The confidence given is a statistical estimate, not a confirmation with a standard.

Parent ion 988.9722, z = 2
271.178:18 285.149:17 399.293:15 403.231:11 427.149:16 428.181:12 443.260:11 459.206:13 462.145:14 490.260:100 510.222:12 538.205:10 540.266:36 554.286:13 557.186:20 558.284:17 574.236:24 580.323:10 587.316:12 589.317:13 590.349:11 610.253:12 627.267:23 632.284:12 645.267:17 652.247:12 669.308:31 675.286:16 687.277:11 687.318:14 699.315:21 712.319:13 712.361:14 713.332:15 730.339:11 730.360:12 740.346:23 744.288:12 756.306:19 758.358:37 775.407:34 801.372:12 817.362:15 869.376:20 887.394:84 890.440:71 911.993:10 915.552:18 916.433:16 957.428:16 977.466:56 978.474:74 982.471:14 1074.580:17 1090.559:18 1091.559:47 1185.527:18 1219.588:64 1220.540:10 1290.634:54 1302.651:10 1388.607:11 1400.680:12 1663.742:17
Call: SLIEDEAELSDWVSDLR
Confidence: 99%
Monoisotopic mass: 1975.9375 Da | Precursor mass error: -3.9 ppm | Bond coverage: 11 of 16 | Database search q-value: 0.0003 | Observed mass: 1975.930 Da
Peak annotations: y2-NH3 at 271.18, y3 at 403.23, y4 at 490.26, b5-H2O at 540.27, b5 at 558.28, b6-H2O at 669.31, b6 at 687.32, a7 at 730.36, b7-H2O at 740.35, b7 at 758.36, y6 at 775.41, b8-H2O at 869.38, b8 at 887.39, y7 at 890.44, y8 at 977.47, b9-H2O at 982.47, y9 at 1090.56, y10 at 1219.59, y11 at 1290.63, b12 at 1388.61, y14 at 1663.74

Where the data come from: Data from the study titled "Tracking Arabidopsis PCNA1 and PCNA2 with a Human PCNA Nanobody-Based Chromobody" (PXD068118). Biological source: Arabidopsis thaliana. Experimental condition: material: flower buds; treatment: pull-down with RFP-Trap; extract: formaldehyde cross-linked RFP-Trap immunoprecipitate. The protease here was trypsin. Analysis was carried out on timsTOF Pro 2.